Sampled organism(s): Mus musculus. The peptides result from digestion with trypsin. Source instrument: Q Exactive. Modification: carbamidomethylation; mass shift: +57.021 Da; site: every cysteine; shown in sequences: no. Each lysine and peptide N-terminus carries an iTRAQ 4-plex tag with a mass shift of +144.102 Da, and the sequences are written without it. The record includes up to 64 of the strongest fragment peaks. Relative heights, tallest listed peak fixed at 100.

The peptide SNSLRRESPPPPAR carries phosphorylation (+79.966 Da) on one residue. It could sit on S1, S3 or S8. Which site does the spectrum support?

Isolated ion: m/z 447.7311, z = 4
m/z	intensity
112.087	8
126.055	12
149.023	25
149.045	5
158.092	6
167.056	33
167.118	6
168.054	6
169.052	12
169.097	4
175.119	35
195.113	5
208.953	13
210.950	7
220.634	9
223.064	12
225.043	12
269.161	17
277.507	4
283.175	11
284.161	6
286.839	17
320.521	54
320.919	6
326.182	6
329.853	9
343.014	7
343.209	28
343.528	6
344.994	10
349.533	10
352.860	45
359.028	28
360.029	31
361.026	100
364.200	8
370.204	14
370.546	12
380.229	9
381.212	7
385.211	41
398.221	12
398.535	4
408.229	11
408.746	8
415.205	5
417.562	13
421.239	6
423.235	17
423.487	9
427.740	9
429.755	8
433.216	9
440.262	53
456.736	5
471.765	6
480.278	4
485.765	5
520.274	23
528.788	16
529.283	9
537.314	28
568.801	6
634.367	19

The peptide is SNSLRRES[+79.9663]PPPPAR, with the modification on S8. b6^3 at 286.839, b7^3 at 329.853 and b3 at 433.216: consistent with S8, not with S3. There is a fit between b6^3 at 286.839, b7^3 at 329.853 and b3 at 433.216 and S8, and none between b6^3 at 286.839, b7^3 at 329.853 and b3 at 433.216 and S1.

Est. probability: 95%
What each peak is: {"R-17 immonium": 112.087, "y1-17": 158.092, "y1": 175.119, "y4^2": 220.634, "y5^2": 269.161, "b6^3": 286.839, "y3-17": 326.182, "b7^3": 329.853, "y3": 343.209, "b3-18": 415.205, "b6-17^2": 421.239, "parent-98^4": 423.235, "parent-98^4+i": 423.487, "b6^2": 429.755, "b3": 433.216, "y4": 440.262, "b7-17^2": 485.765, "b8-98^2": 528.788, "y5": 537.314, "y6": 634.367}